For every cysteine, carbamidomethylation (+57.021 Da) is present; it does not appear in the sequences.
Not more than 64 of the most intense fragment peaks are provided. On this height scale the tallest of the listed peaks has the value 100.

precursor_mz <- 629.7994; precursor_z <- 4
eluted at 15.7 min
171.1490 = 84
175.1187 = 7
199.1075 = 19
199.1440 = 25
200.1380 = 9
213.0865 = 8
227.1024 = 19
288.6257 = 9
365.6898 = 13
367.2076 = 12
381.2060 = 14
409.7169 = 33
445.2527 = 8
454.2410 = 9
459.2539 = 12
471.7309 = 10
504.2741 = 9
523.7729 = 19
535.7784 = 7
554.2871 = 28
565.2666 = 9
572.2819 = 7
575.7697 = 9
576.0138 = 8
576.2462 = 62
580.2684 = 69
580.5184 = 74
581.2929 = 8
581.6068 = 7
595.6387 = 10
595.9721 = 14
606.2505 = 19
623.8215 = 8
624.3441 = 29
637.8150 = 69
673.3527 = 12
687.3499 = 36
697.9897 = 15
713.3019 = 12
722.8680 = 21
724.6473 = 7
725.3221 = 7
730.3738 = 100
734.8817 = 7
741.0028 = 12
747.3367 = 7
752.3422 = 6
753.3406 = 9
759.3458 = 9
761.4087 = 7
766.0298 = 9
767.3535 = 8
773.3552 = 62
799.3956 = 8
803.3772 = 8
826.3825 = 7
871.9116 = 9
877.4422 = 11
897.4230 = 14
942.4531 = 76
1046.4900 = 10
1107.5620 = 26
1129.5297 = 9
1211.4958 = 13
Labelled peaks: a2 = 171.15 | y20^4 iso1 = 580.52 | y20^4 = 580.27 | y5 = 576.25 | y20^3 = 773.36 | y10^2 = 554.29 | y10 = 1107.56 | b2 = 199.14 | y18^3 = 697.99 | y8 = 897.42 | y6 = 713.30 | y19^3 = 741.00 | y18^2 = 1046.49 | y5^2 = 288.63 | y7 = 826.38
Proposed sequence: VVPESQCQTETKPLAIHPCGDK with a sodium ion in place of a proton (+21.982 Da); the site is not settled
Estimated confidence: tentative, 40%
Lower-ranked matches: something unlisted - tentative, 60%

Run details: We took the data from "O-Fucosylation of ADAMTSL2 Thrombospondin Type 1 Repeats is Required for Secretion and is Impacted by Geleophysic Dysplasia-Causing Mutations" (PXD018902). Source species: Mus musculus. Sample details: strain: HEK293T (expression host); material: purified recombinant ADAMTSL2-Myc-6xHis protein. The proteins had been digested by trypsin. Fragmentation: HCD; instrument: Q Exactive.